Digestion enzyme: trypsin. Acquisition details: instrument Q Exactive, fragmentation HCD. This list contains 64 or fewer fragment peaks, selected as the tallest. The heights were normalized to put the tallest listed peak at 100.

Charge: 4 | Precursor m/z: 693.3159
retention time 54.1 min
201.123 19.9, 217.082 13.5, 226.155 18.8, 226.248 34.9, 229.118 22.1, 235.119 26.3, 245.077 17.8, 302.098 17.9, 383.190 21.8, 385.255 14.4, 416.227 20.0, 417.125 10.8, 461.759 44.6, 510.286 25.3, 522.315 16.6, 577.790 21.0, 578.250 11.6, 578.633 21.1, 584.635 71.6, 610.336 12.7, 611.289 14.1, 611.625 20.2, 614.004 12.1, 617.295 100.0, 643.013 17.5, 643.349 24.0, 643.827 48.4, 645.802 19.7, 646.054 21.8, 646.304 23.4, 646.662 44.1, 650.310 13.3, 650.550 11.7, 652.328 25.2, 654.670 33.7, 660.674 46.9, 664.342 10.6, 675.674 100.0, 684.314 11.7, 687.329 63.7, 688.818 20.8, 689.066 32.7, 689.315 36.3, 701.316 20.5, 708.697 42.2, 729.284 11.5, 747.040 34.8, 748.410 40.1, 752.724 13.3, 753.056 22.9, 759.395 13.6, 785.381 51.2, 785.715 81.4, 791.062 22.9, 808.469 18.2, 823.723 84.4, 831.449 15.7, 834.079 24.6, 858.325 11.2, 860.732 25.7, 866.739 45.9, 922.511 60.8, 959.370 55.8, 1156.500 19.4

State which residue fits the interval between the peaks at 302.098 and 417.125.
The gap amounts to 115.027; the matching residue is aspartate (D) at residue mass 115.027.

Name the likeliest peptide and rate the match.
GDEDDDVSPRPFGTQPKT(ph)PEHPLR
Match confidence: 0.99

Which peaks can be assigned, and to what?
b3+ (302.098), y3+ (385.255), y7-H3PO4++ (416.227), b4+ (417.125), y4+ (522.315), y9++ (577.790), y11-H3PO4++ (643.349), y16+++ (646.662), y22++++ (650.310), y17+++ (675.674), precursor-H2O++++ (688.818), precursor-NH3++++ (689.066), precursor-NH3++++ M+1 (689.315), y18+++ (708.697), y19+++ (747.040), y6+ (748.410), y20+++ (785.381), y20+++ M+1 (785.715), y21+++ (823.723), y7-H3PO4+ (831.449), y22+++ (866.739)